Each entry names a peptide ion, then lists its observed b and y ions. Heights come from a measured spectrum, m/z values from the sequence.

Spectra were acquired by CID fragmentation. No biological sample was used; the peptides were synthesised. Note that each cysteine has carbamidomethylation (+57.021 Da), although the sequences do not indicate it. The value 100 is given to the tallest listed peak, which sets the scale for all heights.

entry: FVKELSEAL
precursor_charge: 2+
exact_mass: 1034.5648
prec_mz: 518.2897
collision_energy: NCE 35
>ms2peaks
203.139 | 25 y2+
247.144 | 28 b2+
332.182 | 4 y3+
375.239 | 4 b3+
417.224 | 15 b7++
419.214 | 30 y4+
452.742 | 98 b8++
504.282 | 4 b4+
532.298 | 3 y5+
617.366 | 57 b5+
661.340 | 9 y6+
704.398 | 14 b6+
789.435 | 100 y7+
833.440 | 49 b7+
888.504 | 3 y8+
904.477 | 68 b8+

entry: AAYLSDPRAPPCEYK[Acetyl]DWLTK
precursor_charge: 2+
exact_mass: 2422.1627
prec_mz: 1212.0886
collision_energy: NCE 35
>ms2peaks
547.324 | 7 y4+
874.442 | 1 b8+
901.948 | 100 y14++
945.479 | 2 b9+
995.520 | 1 y7+
1088.512 | 1 b18++
1141.052 | 2 y18++
1478.698 | 4 y11+
1549.736 | 1 y12+
1802.889 | 6 y14+
1876.853 | 5 b16+

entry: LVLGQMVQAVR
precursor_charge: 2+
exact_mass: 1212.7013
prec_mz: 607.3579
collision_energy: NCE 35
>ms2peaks
175.119 | 6 y1+
213.160 | 12 b2+
274.187 | 15 y2+
326.244 | 38 b3+
345.224 | 26 y3+
383.265 | 6 b4+
416.229 | 3 y7++
444.740 | 7 y8++
473.283 | 37 y4+
501.282 | 100 y9++
511.324 | 28 b5+
550.816 | 15 y10++
572.352 | 47 y5+
642.364 | 15 b6+
703.392 | 38 y6+
741.433 | 22 b7+
831.451 | 22 y7+
869.491 | 15 b8+
888.472 | 75 y8+
940.528 | 9 b9+
1001.556 | 44 y9+
1039.597 | 37 b10+

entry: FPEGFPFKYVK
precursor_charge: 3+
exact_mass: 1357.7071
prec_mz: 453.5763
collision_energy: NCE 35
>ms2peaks
245.128 | 8 b2+
246.181 | 2 y2+
374.171 | 3 b3+
391.234 | 10 y6++
409.245 | 3 y3+
431.193 | 3 b4+
493.279 | 15 y8++
537.340 | 2 y4+
557.800 | 67 y9++
578.261 | 5 b5+
606.808 | 100 b10++
781.461 | 3 y6+

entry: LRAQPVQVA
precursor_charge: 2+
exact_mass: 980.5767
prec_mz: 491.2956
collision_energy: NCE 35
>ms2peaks
189.123 | 5 y2+
317.182 | 3 y3+
397.238 | 12 b7++
446.772 | 100 b8++
469.288 | 12 b4+
513.303 | 10 y5+
665.409 | 9 b6+
793.468 | 19 b7+

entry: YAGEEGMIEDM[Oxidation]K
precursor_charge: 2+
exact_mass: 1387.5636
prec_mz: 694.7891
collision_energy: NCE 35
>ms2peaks
235.108 | 16 b2+
292.129 | 7 b3+
294.148 | 30 y2+
409.175 | 29 y3+
421.172 | 19 b4+
484.707 | 3 y8++
538.218 | 76 y4+
549.228 | 2 y9++
550.214 | 23 b5+
577.739 | 37 y10++
607.236 | 7 b6+
613.257 | 16 y11++
651.302 | 62 y5+
738.276 | 20 b7+
782.342 | 20 y6+
839.364 | 100 y7+
851.360 | 37 b8+
968.406 | 72 y8+
980.403 | 21 b9+
1095.430 | 40 b10+
1097.449 | 11 y9+
1154.470 | 80 y10+
1225.508 | 7 y11+
1242.465 | 7 b11+

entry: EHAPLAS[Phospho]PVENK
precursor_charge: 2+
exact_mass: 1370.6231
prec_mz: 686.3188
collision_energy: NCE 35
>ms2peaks
261.156 | 16 y2+
267.109 | 36 b2+
338.146 | 51 b3+
390.198 | 10 y3+
435.199 | 1 b4+
442.189 | 4 b8++
469.223 | 1 y8++
489.267 | 3 y4+
517.750 | 3 y9++
548.283 | 6 b5+
553.268 | 9 y10++
556.245 | 1 b10++
586.320 | 55 y5+
613.266 | 5 b11++
619.320 | 44 b6+
621.798 | 10 y11++
753.318 | 25 y6+
786.318 | 1 b7+
824.355 | 14 y7+
937.439 | 23 y8+
982.439 | 6 b9+
1034.492 | 100 y9+
1105.529 | 33 y10+
1111.482 | 8 b10+
1225.525 | 4 b11+

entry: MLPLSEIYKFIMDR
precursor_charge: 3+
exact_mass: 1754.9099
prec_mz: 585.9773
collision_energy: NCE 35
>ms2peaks
245.132 | 24 b2+
542.301 | 3 b5+
651.332 | 3 y10++
707.874 | 5 y11++
756.400 | 100 y12++
812.942 | 11 y13++